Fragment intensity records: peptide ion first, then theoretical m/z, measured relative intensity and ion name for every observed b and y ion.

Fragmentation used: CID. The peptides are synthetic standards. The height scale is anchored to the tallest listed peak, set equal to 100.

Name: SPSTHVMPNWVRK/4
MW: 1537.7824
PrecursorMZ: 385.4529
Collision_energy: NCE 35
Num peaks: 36
147.113 1 y1
152.111 1 y2 2+
185.092 8 b2
201.645 1 y3 2+
255.619 4 b5 2+
267.157 1 y6 3+
272.124 1 b3
294.684 3 y4 2+
303.214 5 y2
305.153 1 b6 2+
351.706 1 y5 2+
370.673 2 b7 2+
389.547 6 y9 3+
400.232 13 y6 2+
402.282 6 y3
419.200 1 b8 2+
423.229 7 y10 3+
452.240 100 y11 3+
464.900 3 b12 3+
465.753 11 y7 2+
476.221 2 b9 2+
510.231 2 b5
515.287 8 y8 2+
569.261 1 b10 2+
583.816 5 y9 2+
588.362 2 y4
609.299 1 b6
618.795 1 b11 2+
634.340 1 y10 2+
677.856 1 y11 2+
696.846 1 b12 2+
702.405 1 y5
740.340 1 b7
799.457 2 y6
930.498 1 y7
951.435 1 b9

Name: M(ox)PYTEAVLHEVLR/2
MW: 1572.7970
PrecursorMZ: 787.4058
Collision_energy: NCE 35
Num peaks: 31
245.095 3 b2
288.203 7 y2
387.271 12 y3
408.159 13 b3
433.266 1 y7 2+
468.785 5 y8 2+
509.206 7 b4
516.314 27 y4
533.306 3 y9 2+
583.830 17 y10 2+
594.274 3 b10 2+
638.249 9 b5
643.808 6 b11 2+
653.373 77 y5
665.362 100 y11 2+
700.350 3 b12 2+
709.286 18 b6
713.888 21 y12 2+
766.457 89 y6
808.355 18 b7
865.525 41 y7
921.439 17 b8
936.562 57 y8
1058.498 16 b9
1065.605 44 y9
1166.653 84 y10
1187.540 9 b10
1286.609 8 b11
1329.716 17 y11
1399.693 9 b12
1426.769 3 y12

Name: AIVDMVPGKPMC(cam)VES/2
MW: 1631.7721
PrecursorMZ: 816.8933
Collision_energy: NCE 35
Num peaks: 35
235.092 1 y2
284.197 1 b3
334.161 1 y3
399.224 2 b4
454.204 1 y8 2+
456.255 1 b9 2+
494.192 1 y4
502.731 2 y9 2+
504.781 1 b10 2+
530.264 15 b5
552.265 1 y10 2+
570.301 1 b11 2+
625.232 1 y5
629.333 45 b6
650.317 1 b12 2+
675.299 1 y12 2+
699.851 4 b13 2+
722.285 9 y6
724.833 1 y13 2+
726.385 1 b7
764.372 12 b14 2+
781.375 1 y14 2+
783.407 1 b8
850.380 2 y7
907.401 2 y8
911.502 5 b9
1004.454 100 y9
1008.555 1 b10
1103.522 6 y10
1139.595 2 b11
1234.563 1 y11
1299.626 2 b12
1349.590 1 y12
1398.694 6 b13
1448.658 1 y13

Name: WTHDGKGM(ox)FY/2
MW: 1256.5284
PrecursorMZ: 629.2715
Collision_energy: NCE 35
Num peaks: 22
182.081 1 y1
288.134 4 b2
329.150 9 y2
363.172 3 b6 2+
425.193 6 b3
465.200 2 b8 2+
476.185 4 y3
485.708 100 y8 2+
533.206 2 y4
536.232 9 y9 2+
538.735 29 b9 2+
540.220 9 b4
597.242 44 b5
661.301 1 y5
718.323 11 y6
725.337 5 b6
782.358 1 b7
833.350 13 y7
929.393 6 b8
970.409 13 y8
1071.456 2 y9
1076.462 1 b9